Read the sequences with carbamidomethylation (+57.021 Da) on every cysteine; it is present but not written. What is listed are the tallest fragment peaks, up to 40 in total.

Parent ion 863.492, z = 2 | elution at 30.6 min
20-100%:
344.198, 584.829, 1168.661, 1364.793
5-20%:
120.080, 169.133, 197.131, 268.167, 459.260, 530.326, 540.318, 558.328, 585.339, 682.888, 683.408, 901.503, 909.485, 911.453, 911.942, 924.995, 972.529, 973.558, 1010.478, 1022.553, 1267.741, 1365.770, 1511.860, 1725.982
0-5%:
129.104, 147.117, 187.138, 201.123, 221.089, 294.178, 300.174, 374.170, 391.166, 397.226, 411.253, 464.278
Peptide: LTFPVPVAPQSTLDIK
Probability: 0.90
Lower-ranked matches: none in contention
Monoisotopic mass: 1724.9713 Da
Intensity explained: 68%
Neutral mass: 1724.969 Da
Peaks accounted for:
ion	m/z
imm. F	120.080
b2-H2O	197.131
int PVA	268.167
b3-H2O	344.198
b4	459.260
b5-H2O	540.318
b5	558.328
y11^2+	584.829
y13^2+	682.888
y8	901.503
y9	972.529
y11	1168.661
y12	1267.741
y13	1364.793
y14	1511.860
precursor	1725.982

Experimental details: Recorded for this sample: organism: Schwanniomyces etchellsii; strain: CECT 11406; material: yeast cells. Protein digestion was performed with trypsin. MS instrument: TripleTOF 6600+.